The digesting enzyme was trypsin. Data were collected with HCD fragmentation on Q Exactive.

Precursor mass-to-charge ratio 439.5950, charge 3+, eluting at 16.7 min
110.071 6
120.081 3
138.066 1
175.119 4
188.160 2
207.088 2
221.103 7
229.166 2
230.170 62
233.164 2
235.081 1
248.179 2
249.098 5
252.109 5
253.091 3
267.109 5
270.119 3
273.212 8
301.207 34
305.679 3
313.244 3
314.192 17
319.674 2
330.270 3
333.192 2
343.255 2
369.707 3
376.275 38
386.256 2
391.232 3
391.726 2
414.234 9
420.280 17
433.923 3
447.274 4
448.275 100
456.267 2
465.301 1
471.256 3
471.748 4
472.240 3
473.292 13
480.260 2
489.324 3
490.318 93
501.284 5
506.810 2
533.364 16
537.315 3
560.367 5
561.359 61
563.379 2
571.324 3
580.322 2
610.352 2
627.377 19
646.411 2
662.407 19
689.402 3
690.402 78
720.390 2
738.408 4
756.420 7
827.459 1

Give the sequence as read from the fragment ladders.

The precursor m/z of 439.5950 at charge 3+ translates to a neutral mass of 1315.763 Da.

Starting from water plus a proton (19.018), the y series reads from the C-terminus:
y1 376.275: +357.257 = K(+229.16)
y2 490.318: +114.043 = N
y3 627.377: +137.059 = H
y4 756.420: +129.043 = E
What remains between the final y ion and the whole peptide (MH+)? 560.35 = residues left unassigned

b ladder, starting at 1.007 for a proton, read from the N-terminus:
b1 301.207: +300.200 = A with the terminal +229.16
b2 448.275: +147.068 = F
b3 561.359: +113.084 = L/I
b4 690.402: +129.043 = E
b5 827.459: +137.057 = H
Last b ion to MH+ minus water: 471.30 = possibly K(+229.16) + N

Calculated mass 1315.765 Da; matched peptide (tmt)-AFIEHNK(tmt). The steps do not tell L from I, so the letters chosen there are not shown by the ladders.

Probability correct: 0.99
Fragment assignments: H immonium (110.071); F immonium (120.081); cleaved tag (230.170); internal EH-H2O (249.098); internal HN (252.109); internal EH (267.109); a1 (273.212); b1 (301.207); y3-NH3^2+ (305.679); y3^2+ (314.192); y4-H2O^2+ (369.707); y1 (376.275); b5^2+ (414.234); a2 (420.280); precursor-NH3^3+ (433.923); b2 (448.275); b6^2+ (471.256); y2-NH3 (473.292); y2 (490.318); a3 (533.364); b3 (561.359); y3-NH3 (610.352); y3 (627.377); a4 (662.407); b4 (690.402); y4-H2O (738.408); y4 (756.420); b5 (827.459)